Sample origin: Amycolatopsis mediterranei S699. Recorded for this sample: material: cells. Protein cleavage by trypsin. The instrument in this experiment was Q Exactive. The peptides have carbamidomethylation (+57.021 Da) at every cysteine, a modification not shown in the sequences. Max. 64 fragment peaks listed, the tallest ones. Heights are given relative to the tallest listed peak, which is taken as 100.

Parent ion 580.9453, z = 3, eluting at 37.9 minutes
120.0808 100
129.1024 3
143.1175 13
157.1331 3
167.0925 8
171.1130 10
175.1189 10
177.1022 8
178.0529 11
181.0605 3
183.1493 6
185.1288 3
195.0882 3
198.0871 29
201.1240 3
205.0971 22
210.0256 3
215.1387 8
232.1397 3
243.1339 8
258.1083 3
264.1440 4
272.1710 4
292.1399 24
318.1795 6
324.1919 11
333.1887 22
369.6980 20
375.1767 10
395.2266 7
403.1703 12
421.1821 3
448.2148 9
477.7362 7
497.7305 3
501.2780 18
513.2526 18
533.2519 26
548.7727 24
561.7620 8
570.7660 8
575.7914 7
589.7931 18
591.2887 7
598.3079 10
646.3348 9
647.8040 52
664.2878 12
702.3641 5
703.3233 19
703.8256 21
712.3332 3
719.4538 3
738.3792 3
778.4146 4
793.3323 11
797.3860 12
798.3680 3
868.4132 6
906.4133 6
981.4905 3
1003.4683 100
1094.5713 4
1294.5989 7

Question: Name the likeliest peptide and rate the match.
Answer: FGIEPGHPLETDDTGR
Estimated confidence: confident, 99%

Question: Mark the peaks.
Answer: [(120.0808, "immonium F"), (143.1175, "internal-GI-CO"), (167.0925, "internal-GH-CO"), (171.1130, "internal-GI"), (175.1189, "y1"), (177.1022, "a2"), (195.0882, "internal-GH"), (205.0971, "b2"), (215.1387, "internal-IE-CO"), (232.1397, "y2"), (243.1339, "internal-IE"), (292.1399, "internal-PGH"), (318.1795, "b3"), (333.1887, "y3"), (421.1821, "internal-EPGH"), (448.2148, "y4"), (561.7620, "y10-H2O++"), (570.7660, "y10++"), (589.7931, "b11++"), (647.8040, "y12++"), (664.2878, "y6"), (703.3233, "y13-H2O++"), (703.8256, "y13-H2O++ iso1"), (712.3332, "y13++"), (793.3323, "y7"), (797.3860, "y15++"), (906.4133, "y8"), (1003.4683, "y9"), (1294.5989, "y12")]

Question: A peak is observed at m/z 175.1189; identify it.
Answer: m/z 175.1189 = y1; the last residue (R), charge 1+.

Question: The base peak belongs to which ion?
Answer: m/z 120.0808 is identified as immonium F, representing the immonium ion of phenylalanine.

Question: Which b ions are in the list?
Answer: b2, b3 and b11.